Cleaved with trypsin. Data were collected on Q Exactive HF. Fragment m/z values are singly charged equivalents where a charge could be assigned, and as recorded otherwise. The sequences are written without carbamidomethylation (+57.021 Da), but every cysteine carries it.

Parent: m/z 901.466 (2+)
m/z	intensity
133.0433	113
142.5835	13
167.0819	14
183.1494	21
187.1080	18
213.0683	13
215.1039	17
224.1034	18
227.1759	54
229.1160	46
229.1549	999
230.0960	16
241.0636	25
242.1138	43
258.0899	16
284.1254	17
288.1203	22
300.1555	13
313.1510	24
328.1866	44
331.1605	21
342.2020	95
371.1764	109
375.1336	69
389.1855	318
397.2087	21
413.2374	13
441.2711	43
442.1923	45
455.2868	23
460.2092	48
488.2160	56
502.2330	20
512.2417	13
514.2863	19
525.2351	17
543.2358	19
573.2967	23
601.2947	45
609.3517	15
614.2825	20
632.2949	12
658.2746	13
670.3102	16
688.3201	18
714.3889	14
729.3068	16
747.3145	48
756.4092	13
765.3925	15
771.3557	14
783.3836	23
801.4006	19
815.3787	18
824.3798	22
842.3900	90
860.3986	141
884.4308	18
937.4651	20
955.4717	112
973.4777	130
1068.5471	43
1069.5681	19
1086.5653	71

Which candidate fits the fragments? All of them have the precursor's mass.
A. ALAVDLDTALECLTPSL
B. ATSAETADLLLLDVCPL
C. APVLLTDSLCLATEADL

Selected: B, ATSAETADLLLLDVCPL. Match counts for b and y ions: 0 for A, 9 for B and 0 for C.

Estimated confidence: near certain
Peaks accounted for:
- Imm-C(cam), 133.0433
- DV-CO internal, 187.1080
- DV internal, 215.1039
- LL internal, 227.1759
- DL internal, 229.1160
- y2, 229.1549
- CP-CO internal, 230.0960
- b3-H2O, 242.1138
- CP internal, 258.0899
- SAE internal, 288.1203
- ADL internal, 300.1555
- b4-H2O, 313.1510
- LDV internal, 328.1866
- b4, 331.1605
- DLL internal, 342.2020
- y3-H2O, 371.1764
- DVC internal, 375.1336
- y3, 389.1855
- ADLL internal, 413.2374
- LLDV internal, 441.2711
- b5-H2O, 442.1923
- DLLL internal, 455.2868
- b5, 460.2092
- LDVC internal, 488.2160
- b6-H2O, 543.2358
- b7-H2O, 614.2825
- b7, 632.2949
- b8-H2O, 729.3068
- b8, 747.3145
- b9-H2O, 842.3900
- b9, 860.3986
- b10-H2O, 955.4717
- b10, 973.4777
- b11-H2O, 1068.5471
- b11, 1086.5653